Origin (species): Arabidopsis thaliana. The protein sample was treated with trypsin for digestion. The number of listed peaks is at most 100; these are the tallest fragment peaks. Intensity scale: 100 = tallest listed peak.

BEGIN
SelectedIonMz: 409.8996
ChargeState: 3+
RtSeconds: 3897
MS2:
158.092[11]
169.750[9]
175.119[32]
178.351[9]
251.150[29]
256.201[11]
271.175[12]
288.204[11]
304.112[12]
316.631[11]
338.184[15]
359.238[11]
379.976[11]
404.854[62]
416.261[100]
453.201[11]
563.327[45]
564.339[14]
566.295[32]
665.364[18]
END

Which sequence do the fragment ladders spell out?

Converting the precursor at m/z 409.8996 (3+) to neutral mass gives 1226.677 Da.

y series, C-terminal residue first, counted from water plus a proton (19.018):
y1 175.119: +156.101 = R
y2 288.204: +113.085 = L/I
y3 359.238: +71.034 = A
y4 416.261: +57.023 = G
y5 563.327: +147.066 = F
From the final y ion to the full peptide (MH+): 664.36 = an open gap

For the b series, read from the N-terminus and start from a proton (1.007):
b2 251.150: +250.143 = a mass that would fit H + L/I
b3 338.184: +87.034 = S
b5 566.295: +228.111 = a mass that would fit D + L/I, or E + V, or M + P
b6 665.364: +99.069 = V

These steps get as far as (250.143 Da)S(228.111 Da)VFGALR, leaving the gaps open. I and L are not distinguished.

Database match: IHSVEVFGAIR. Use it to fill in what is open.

- IH: calculated 250.143, observed 250.143
- VE: calculated 228.111, observed 228.111
The whole peptide comes to 1226.677 Da, against 1226.677 measured.

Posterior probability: 99%
Explained peaks: 175.119 -> y1, 288.204 -> y2, 359.238 -> y3, 416.261 -> y4, 563.327 -> y5, 251.150 -> b2, 338.184 -> b3, 566.295 -> b5, 665.364 -> b6, 158.092 -> y1-NH3, 271.175 -> y2-NH3